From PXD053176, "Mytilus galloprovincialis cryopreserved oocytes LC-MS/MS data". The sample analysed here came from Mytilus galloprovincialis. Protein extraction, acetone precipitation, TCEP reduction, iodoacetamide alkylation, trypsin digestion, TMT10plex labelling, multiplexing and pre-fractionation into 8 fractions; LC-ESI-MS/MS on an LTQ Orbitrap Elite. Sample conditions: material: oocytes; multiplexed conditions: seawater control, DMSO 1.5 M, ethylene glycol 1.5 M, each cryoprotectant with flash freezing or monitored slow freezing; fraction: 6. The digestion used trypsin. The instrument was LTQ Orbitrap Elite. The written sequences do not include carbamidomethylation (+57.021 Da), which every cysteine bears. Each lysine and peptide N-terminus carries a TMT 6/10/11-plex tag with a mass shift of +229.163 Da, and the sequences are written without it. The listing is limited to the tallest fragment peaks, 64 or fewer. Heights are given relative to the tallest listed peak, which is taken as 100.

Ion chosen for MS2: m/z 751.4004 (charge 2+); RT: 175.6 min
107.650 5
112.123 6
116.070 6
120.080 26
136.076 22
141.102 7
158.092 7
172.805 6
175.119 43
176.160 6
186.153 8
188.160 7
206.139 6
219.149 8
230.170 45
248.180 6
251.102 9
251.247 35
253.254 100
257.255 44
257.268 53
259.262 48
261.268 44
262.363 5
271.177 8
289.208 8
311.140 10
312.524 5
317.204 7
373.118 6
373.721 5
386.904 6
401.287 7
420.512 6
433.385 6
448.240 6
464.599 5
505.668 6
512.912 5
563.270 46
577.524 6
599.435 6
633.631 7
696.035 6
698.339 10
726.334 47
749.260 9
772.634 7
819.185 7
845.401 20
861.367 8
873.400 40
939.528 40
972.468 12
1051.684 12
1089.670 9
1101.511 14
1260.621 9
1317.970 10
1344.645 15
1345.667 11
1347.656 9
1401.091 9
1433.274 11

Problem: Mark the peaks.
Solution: 726.334 (b4); 563.270 (b3); 230.170 (tag ion); 175.119 (y1); 939.528 (y7); 873.400 (b5); 120.080 (imm. F); 136.076 (imm. Y); 845.401 (a5); 1101.511 (b7); 972.468 (b6); 698.339 (a4); 289.208 (a1); 271.177 (y2-NH3); 401.287 (y3); 158.092 (y1-NH3); 317.204 (b1); 448.240 (b2)

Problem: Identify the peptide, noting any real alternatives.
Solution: SMDYFVELLR
Confidence: confident
Next best: -